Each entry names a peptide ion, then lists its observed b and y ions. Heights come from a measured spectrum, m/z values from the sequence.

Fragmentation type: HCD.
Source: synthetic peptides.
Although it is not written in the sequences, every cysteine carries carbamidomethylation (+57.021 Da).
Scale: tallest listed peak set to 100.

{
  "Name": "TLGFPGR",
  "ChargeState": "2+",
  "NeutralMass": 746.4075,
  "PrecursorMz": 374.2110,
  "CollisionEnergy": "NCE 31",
  "peaks": [[175.119,7,"y1"],[215.139,12,"b2"],[238.634,2,"y4^2+"],[272.160,4,"b3"],[329.193,18,"y3"],[476.262,4,"y4"],[533.283,100,"y5"],[646.367,3,"y6"]]
}

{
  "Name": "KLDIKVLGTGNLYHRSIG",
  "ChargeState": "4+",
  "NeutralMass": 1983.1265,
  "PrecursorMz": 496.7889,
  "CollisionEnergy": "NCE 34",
  "peaks": [[189.123,6,"y2"],[242.186,14,"b2"],[285.161,20,"y5^2+"],[349.234,9,"b6^2+"],[357.213,33,"b3"],[366.693,12,"y6^2+"],[423.235,5,"y7^2+"],[432.257,28,"y4"],[470.297,23,"b4"],[480.257,6,"y8^2+"],[505.619,10,"y14^3+"],[508.767,11,"y9^2+"],[543.314,10,"y15^3+"],[559.291,21,"y10^2+"],[569.315,92,"y5"],[570.333,28,"b15^3+"],[570.343,28,"b11^2+"],[581.656,9,"y16^3+"],[587.802,100,"y11^2+"],[598.392,22,"b5"],[619.351,11,"y17^3+"],[644.344,68,"y12^2+"],[693.878,22,"y13^2+"],[697.461,6,"b6"],[732.379,64,"y6"],[757.926,15,"y14^2+"],[845.463,20,"y7"],[959.506,5,"y8"],[1016.527,6,"y9"],[1174.596,10,"y11"]]
}

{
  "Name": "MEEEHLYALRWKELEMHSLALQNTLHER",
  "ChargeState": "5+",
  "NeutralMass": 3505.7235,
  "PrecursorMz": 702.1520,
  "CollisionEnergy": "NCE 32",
  "peaks": [[175.119,35,"y1"],[221.114,21,"y3^2+"],[261.090,39,"b2"],[277.656,6,"y4^2+"],[304.162,22,"y2"],[328.180,6,"y5^2+"],[390.133,13,"b3"],[441.220,100,"y3"],[449.230,7,"y7^2+"],[473.588,9,"y12^3+"],[505.773,8,"y8^2+"],[517.268,8,"y13^3+"],[519.176,5,"b4"],[541.291,11,"y9^2+"],[554.305,54,"y4"],[597.833,11,"y10^2+"],[597.977,3,"y15^3+"],[640.991,3,"y16^3+"],[641.349,26,"y11^2+"],[655.352,36,"y5"],[656.234,11,"b5"],[697.001,4,"b16^3+"],[709.879,13,"y12^2+"],[769.395,58,"y6"],[771.698,18,"b18^3+"],[775.399,8,"y13^2+"],[793.893,7,"b12^2+"],[809.393,15,"b19^3+"],[833.072,32,"b20^3+"],[839.920,4,"y14^2+"],[859.124,5,"y21^3+"],[870.766,9,"b21^3+"],[897.454,24,"y7"],[913.478,14,"y22^3+"],[951.173,4,"y23^3+"],[979.477,18,"b15^2+"],[1010.538,13,"y8"],[1044.998,6,"b16^2+"],[1081.575,13,"y9"],[1194.659,5,"y10"]]
}

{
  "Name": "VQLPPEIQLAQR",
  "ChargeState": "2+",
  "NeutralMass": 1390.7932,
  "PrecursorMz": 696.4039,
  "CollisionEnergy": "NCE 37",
  "peaks": [[175.119,11,"y1"],[228.134,100,"b2"],[303.178,4,"y2"],[341.218,7,"b3"],[364.724,1,"y6^2+"],[374.215,8,"y3"],[477.772,33,"y8^2+"],[487.299,11,"y4"],[526.298,79,"y9^2+"],[615.357,17,"y5"],[664.366,1,"b6"],[728.441,28,"y6"],[857.484,16,"y7"],[905.509,1,"b8"],[954.537,63,"y8"],[1051.589,97,"y9"],[1164.674,20,"y10"]]
}

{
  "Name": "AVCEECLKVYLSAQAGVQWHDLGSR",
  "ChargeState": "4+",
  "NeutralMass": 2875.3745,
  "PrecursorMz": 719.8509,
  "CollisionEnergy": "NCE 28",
  "peaks": [[171.113,41,"b2"],[175.119,22,"y1"],[319.172,14,"y3"],[331.143,20,"b3"],[432.257,30,"y4"],[435.714,17,"y7^2+"],[499.744,19,"y8^2+"],[547.283,28,"y5"],[549.278,11,"y9^2+"],[577.789,49,"y10^2+"],[613.307,72,"y11^2+"],[672.353,13,"y18^3+"],[677.337,50,"y12^2+"],[683.331,14,"b11^2+"],[684.342,55,"y6"],[712.855,57,"y13^2+"],[756.371,97,"y14^2+"],[806.406,35,"y21^3+"],[812.913,38,"y15^2+"],[849.420,49,"y22^3+"],[853.410,16,"b22^3+"],[870.422,65,"y7"],[894.445,32,"y16^2+"],[902.764,100,"y23^3+"],[943.979,19,"y17^2+"],[998.480,58,"y8"],[1064.568,10,"y19^2+"],[1089.507,23,"b9"],[1154.570,32,"y10"],[1225.607,19,"y11"],[1252.570,12,"b10"],[1353.666,11,"y12"]]
}

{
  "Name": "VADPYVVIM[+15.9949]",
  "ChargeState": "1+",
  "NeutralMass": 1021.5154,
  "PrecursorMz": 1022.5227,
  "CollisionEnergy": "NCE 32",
  "peaks": [[166.053,37,"y1"],[171.113,3,"b2"],[279.137,43,"y2"],[286.140,20,"b3"],[378.206,12,"y3"],[383.193,14,"b4"],[477.274,7,"y4"],[546.256,75,"b5"],[640.337,1,"y5"],[645.324,100,"b6"],[737.390,5,"y6"],[744.393,26,"b7"],[857.477,2,"b8"]]
}

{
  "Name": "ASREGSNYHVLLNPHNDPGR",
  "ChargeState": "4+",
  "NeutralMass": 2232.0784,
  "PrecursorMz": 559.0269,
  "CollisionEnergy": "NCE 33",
  "peaks": [[158.092,1,"b3^2+"],[159.076,17,"b2"],[175.119,4,"y1"],[232.140,1,"y2"],[329.193,50,"y3"],[348.165,4,"y6^2+"],[351.662,1,"b7^2+"],[396.691,11,"y7^2+"],[433.194,1,"b8^2+"],[444.220,3,"y4"],[453.712,2,"y8^2+"],[456.909,6,"y12^3+"],[501.723,19,"b9^2+"],[510.254,4,"y9^2+"],[511.264,2,"y13^3+"],[551.257,17,"b10^2+"],[558.263,15,"y5"],[559.281,100,"b15^3+"],[566.797,6,"y10^2+"],[588.274,2,"b6"],[597.296,2,"y16^3+"],[607.799,12,"b11^2+"],[616.331,8,"y11^2+"],[635.638,12,"b17^3+"],[664.341,7,"b12^2+"],[684.860,3,"y12^2+"],[686.996,1,"b19^3+"],[695.322,4,"y6"],[702.317,9,"b7"],[721.354,15,"y19^3+"],[721.363,15,"b13^2+"],[769.889,1,"b14^2+"],[792.375,7,"y7"],[865.380,12,"b8"],[906.418,2,"y8"],[1002.439,1,"b9"]]
}